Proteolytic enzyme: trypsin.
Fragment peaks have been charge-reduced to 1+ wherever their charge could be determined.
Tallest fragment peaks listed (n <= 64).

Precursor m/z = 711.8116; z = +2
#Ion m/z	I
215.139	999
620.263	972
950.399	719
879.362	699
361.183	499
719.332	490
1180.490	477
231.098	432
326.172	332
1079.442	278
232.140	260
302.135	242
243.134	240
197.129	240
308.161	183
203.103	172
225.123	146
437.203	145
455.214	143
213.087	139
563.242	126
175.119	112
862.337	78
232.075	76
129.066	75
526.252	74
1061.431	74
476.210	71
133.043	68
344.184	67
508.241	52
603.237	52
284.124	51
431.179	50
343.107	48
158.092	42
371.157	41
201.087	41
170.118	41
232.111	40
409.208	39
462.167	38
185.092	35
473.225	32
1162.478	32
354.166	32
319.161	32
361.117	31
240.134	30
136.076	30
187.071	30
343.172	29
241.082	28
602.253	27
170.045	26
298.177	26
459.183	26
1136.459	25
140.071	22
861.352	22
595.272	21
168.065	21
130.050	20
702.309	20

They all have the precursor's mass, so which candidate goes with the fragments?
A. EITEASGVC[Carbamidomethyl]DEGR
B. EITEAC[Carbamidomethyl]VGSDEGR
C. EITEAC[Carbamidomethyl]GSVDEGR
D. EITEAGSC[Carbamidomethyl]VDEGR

Choice B (EITEAC[Carbamidomethyl]VGSDEGR). Matched b and y fragment ions: 11 for A, 14 for B, 12 for C and 11 for D.

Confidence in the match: 0.99
Peak labels:
| m/z | ion |
|---|---|
| 215.139 | a2 |
| 620.263 | y6 |
| 950.399 | y9 |
| 879.362 | y8 |
| 361.183 | y3 |
| 719.332 | y7 |
| 1180.490 | y11 |
| 231.098 | int. TE |
| 326.172 | b3-H2O |
| 1079.442 | y10 |
| 232.140 | y2 |
| 302.135 | int. TEA |
| 243.134 | b2 |
| 203.103 | int. TE-CO |
| 225.123 | b2-H2O |
| 455.214 | b4-H2O |
| 213.087 | int. TE-H2O |
| 563.242 | y5 |
| 175.119 | y1 |
| 862.337 | y8-NH3 |
| 232.075 | int. AC[Carbamidomethyl] |
| 526.252 | b5-H2O |
| 1061.431 | y10-H2O |
| 476.210 | y4 |
| 133.043 | C(cam) immonium |
| 344.184 | b3 |
| 603.237 | y6-NH3 |
| 284.124 | int. TEA-H2O |
| 431.179 | y8-H2O++ |
| 343.107 | int. EAC[Carbamidomethyl]-H2O |
| 158.092 | y1-NH3 |
| 201.087 | int. EA |
| 462.167 | int. TEAC[Carbamidomethyl] |
| 473.225 | b4 |
| 1162.478 | y11-H2O |
| 361.117 | int. EAC[Carbamidomethyl] |
| 187.071 | int. EG |
| 343.172 | y3-H2O |
| 602.253 | y6-H2O |
| 459.183 | y4-NH3 |
| 861.352 | y8-H2O |
| 702.309 | y7-NH3 |